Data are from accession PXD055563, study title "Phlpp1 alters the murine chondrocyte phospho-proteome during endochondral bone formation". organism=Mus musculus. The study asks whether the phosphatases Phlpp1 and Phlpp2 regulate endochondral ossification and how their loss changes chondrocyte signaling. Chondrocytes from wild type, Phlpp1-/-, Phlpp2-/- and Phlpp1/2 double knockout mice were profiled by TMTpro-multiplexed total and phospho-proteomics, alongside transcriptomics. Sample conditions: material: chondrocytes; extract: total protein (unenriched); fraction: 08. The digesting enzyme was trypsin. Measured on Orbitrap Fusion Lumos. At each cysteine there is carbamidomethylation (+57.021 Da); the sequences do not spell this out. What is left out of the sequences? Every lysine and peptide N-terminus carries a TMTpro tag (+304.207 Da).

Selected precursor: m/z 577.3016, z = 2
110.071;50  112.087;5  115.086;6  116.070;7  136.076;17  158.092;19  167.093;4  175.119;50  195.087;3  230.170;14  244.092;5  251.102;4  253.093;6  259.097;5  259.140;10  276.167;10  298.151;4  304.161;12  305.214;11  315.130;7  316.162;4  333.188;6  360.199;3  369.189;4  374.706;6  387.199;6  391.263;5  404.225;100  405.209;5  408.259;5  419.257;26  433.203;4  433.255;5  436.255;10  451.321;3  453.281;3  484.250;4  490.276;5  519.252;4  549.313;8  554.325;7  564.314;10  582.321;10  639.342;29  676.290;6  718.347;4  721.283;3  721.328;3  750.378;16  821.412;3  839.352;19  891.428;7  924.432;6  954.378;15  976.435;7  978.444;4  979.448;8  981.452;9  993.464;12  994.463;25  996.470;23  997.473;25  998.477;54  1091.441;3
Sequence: MQADAGTR
Confidence: near certain
Could also be: none found
Formula: C40[13C]7H81N13[15N]2O16S
Calculated mass: 1152.5882 Da
Backbone bonds with an ion: 7 of 7
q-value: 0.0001
Source protein: HIRA-interacting protein 3 (Hirip3, Q8BLH7)
Location: 61-68
Taxon: Mus musculus
Marked peaks:
110.071;50[n/a]  112.087;5[imm R-NH3]  115.086;6[n/a]  116.070;7[n/a]  136.076;17[n/a]  158.092;19[y1-NH3]  167.093;4[n/a]  175.119;50[y1]  195.087;3[n/a]  230.170;14[n/a]  244.092;5[internal-DAG]  251.102;4[n/a]  253.093;6[n/a]  259.097;5[n/a]  259.140;10[y2-NH3]  276.167;10[y2]  298.151;4[n/a]  304.161;12[n/a]  305.214;11[tag ion]  315.130;7[internal-QAD]  316.162;4[y3-NH3]  333.188;6[y3]  360.199;3[n/a]  369.189;4[n/a]  374.706;6[n/a]  387.199;6[y4-NH3]  391.263;5[n/a]  404.225;100[y4]  405.209;5[n/a]  408.259;5[a1]  419.257;26[n/a]  433.203;4[n/a]  433.255;5[n/a]  436.255;10[b1]  451.321;3[n/a]  453.281;3[n/a]  484.250;4[n/a]  490.276;5[n/a]  519.252;4[y5]  549.313;8[n/a]  554.325;7[n/a]  564.314;10[b2]  582.321;10[n/a]  639.342;29[n/a]  676.290;6[n/a]  718.347;4[y7]  721.283;3[n/a]  721.328;3[n/a]  750.378;16[b4]  821.412;3[b5]  839.352;19[n/a]  891.428;7[n/a]  924.432;6[n/a]  954.378;15[n/a]  976.435;7[n/a]  978.444;4[n/a]  979.448;8[n/a]  981.452;9[n/a]  993.464;12[n/a]  994.463;25[n/a]  996.470;23[n/a]  997.473;25[n/a]  998.477;54[n/a]  1091.441;3[n/a]